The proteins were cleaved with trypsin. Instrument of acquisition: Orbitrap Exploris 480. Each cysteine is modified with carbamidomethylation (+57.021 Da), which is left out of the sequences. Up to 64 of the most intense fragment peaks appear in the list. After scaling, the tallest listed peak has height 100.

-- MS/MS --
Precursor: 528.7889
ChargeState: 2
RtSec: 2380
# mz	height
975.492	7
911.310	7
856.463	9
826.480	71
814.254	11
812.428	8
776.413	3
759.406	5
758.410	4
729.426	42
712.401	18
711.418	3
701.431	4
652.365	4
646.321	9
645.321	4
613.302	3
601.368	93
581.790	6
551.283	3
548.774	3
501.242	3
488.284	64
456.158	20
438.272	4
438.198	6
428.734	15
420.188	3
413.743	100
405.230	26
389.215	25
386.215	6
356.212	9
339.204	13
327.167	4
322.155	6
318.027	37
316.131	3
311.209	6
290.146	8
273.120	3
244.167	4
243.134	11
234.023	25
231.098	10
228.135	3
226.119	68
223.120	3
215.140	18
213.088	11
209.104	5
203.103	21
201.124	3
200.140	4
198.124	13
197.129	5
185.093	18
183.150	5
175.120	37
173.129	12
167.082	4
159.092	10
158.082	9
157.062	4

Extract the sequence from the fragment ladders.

Precursor record: m/z 528.7889 | charge 2+ | neutral mass 1055.563 Da.

We read the y series from the C-terminus, starting from water plus a proton (19.018):
y1 175.120: +156.102 = R
y2 290.146: +115.026 = D
y3 389.215: +99.069 = V
y4 488.284: +99.069 = V
y5 601.368: +113.084 = L/I
y6 729.426: +128.058 = Q
y7 826.480: +97.054 = P
Difference between MH+ and the last y ion: 230.09 = a gap consistent with E + T, or M + V

These steps get as far as [230.09 Da]PQLVVDR, leaving the gaps open. Each L may be isoleucine.

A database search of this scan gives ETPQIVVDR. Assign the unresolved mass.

- ET: calculated 230.090, observed 230.09
The whole peptide comes to 1055.561 Da, against 1055.563 measured.

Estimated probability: 99%
Peak annotations:
mz,ion
175.120,y1
198.124,internal-PQ-CO
203.103,a2
213.088,b2-H2O
226.119,internal-PQ
231.098,b2
273.120,y2-NH3
290.146,y2
327.167,internal-TPQ
339.204,internal-PQI
356.212,y6-H2O++
389.215,y3
405.230,y7-NH3++
413.743,y7++
438.198,b4-H2O
438.272,internal-PQIV
488.284,y4
551.283,b5-H2O
601.368,y5
652.365,internal-PQIVVD
711.418,y6-H2O
712.401,y6-NH3
729.426,y6
826.480,y7